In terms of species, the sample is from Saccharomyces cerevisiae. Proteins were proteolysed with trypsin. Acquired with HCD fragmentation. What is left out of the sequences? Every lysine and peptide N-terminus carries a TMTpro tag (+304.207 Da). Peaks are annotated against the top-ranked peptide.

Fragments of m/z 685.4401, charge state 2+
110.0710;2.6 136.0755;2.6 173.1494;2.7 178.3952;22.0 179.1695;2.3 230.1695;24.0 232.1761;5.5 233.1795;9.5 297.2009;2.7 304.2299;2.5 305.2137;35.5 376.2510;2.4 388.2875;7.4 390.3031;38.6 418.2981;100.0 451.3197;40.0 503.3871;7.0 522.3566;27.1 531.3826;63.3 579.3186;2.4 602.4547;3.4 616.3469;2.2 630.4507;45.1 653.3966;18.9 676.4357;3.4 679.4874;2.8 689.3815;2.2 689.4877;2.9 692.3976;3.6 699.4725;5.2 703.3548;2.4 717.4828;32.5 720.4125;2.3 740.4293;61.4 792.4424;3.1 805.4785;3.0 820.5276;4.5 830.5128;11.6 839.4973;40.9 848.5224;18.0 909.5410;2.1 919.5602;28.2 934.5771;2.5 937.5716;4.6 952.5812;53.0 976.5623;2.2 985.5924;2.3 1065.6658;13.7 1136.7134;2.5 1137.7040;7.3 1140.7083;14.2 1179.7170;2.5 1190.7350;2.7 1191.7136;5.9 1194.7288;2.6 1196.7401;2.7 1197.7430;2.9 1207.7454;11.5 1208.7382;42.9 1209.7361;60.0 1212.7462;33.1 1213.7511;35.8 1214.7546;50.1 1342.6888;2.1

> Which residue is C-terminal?
It is lysine (K).

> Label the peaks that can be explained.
[(451.3197, "y1 +K"), (522.3566, "y2 +A"), (653.3966, "y3 +M"), (740.4293, "y4 +S"), (839.4973, "y5 +V"), (952.5812, "y6 +I"), (418.2981, "b1 +I"), (531.3826, "b2 +I"), (630.4507, "b3 +V"), (717.4828, "b4 +S"), (848.5224, "b5 +M"), (919.5602, "b6 +A"), (934.5771, "y6-18"), (699.4725, "b4-18"), (830.5128, "b5-18"), (390.3031, "a1"), (503.3871, "a2"), (602.4547, "a3"), (689.4877, "a4"), (820.5276, "a5"), (676.4357, "parent-18^2"), (305.2137, "intact tag")]

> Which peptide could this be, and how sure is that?
IIVSMAK
Confidence: almost certain
Other contenders: none

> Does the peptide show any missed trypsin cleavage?
No missed sites.